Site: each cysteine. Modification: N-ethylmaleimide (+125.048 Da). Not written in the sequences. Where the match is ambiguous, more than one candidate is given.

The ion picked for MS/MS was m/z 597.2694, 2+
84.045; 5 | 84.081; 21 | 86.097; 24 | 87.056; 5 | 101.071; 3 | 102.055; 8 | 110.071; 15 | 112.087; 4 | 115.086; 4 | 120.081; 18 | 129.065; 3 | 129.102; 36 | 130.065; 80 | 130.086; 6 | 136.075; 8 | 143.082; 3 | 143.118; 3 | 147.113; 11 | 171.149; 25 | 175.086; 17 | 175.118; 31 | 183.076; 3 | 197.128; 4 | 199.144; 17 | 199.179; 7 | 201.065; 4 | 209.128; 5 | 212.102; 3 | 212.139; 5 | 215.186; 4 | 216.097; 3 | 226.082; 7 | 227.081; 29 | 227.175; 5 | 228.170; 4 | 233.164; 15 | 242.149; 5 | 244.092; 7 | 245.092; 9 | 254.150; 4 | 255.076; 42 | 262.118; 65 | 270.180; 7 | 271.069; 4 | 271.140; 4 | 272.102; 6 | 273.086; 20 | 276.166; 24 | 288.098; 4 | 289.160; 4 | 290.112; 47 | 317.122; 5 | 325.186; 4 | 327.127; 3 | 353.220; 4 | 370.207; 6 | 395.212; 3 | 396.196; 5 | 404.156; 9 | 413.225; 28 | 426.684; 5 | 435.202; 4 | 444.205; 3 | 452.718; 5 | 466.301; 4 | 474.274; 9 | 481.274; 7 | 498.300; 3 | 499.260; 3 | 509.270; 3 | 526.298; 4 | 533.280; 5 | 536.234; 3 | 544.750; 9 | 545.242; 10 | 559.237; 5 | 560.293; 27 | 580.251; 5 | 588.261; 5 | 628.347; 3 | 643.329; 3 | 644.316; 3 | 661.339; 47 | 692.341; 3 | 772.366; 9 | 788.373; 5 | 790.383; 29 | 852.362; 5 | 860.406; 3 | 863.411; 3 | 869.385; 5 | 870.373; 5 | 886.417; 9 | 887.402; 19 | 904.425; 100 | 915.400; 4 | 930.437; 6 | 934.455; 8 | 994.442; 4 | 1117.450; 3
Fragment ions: 175.118 is y1; 276.166 is y2; 413.225 is y3; 560.293 is y4; 661.339 is y5; 790.383 is y6; 904.425 is y7; 452.718 is y7^2+; 290.112 is b2; 404.156 is b3; 395.212 is y3-H2O; 396.196 is y3-NH3; 643.329 is y5-H2O; 644.316 is y5-NH3; 772.366 is y6-H2O; 886.417 is y7-H2O; 887.402 is y7-NH3; 444.205 is y7-NH3^2+; 544.750 is y8-H2O^2+; 545.242 is y8-NH3^2+; 272.102 is b2-H2O; 262.118 is a2; 588.261 is precursor-H2O^2+; 216.097 is int NE-CO; 226.082 is int NE-H2O; 244.092 is int NE; 317.122 is int W(+15.99)N; 84.045 is Imm-E-H2O; 87.056 is Imm-N; 102.055 is Imm-E; 110.071 is Imm-H; 112.087 is Imm-R-NH3; 120.081 is Imm-F
Putative peptide: SW(+15.99)NETFHTR
Reliability: 75%
Close rivals: none in contention
Measured neutral mass: 1192.524 Da

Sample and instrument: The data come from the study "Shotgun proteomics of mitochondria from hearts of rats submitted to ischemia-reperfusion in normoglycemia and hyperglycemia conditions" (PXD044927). Sample organism: Rattus norvegicus. Sample conditions: material: cardiac mitochondria; treatment: ex vivo ischemia-reperfusion; medium: hyperglycemic Krebs-Henseleit buffer. Proteins were proteolysed with trypsin. Mass spectrometer used: Q Exactive HF.